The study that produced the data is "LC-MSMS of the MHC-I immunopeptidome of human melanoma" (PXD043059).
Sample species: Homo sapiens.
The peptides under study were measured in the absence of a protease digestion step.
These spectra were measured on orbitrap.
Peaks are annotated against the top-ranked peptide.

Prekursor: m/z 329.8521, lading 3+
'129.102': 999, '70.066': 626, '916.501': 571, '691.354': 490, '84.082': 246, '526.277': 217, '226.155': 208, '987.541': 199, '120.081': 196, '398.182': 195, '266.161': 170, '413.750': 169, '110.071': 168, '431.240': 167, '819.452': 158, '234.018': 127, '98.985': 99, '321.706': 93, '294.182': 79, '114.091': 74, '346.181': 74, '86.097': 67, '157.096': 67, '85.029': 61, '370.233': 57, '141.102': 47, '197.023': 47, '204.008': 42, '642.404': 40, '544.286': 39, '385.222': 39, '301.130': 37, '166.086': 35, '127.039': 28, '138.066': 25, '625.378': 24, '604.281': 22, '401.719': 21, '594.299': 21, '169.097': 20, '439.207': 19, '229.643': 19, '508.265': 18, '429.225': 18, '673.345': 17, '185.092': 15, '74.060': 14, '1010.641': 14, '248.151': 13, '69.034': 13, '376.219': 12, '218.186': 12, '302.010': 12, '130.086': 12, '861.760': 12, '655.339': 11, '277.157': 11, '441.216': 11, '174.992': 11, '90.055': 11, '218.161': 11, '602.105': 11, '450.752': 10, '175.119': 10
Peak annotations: y1 at 166.086; y2 at 294.182; y3 at 431.240; y4 at 594.299; y5 at 691.354; y5++ at 346.181; y6 at 819.452; y7 at 916.501; b2 at 169.097; y2-NH3 at 277.157; y6-NH3++ at 401.719; a2 at 141.102; prec at 987.541; int. PK at 226.155; int. HK at 266.161; int. YH at 301.130; int. PYH at 398.182; int. YHK at 429.225; int. KPYH at 526.277; imm(P) at 70.066; imm(K-NH3) at 84.082; imm(H) at 110.071; imm(F) at 120.081
Matches:
#1 APKPYHKF (very strong)
PTMs: none
Elemental formula: C49H70N12O10
Theoretical neutral mass: 986.5338 Da
Mass error: +0.7 ppm
Matched intensity: 62%
Bond coverage: 7 of 7
Neutral mass: 986.534 Da
Order not fixed by the main ion series: none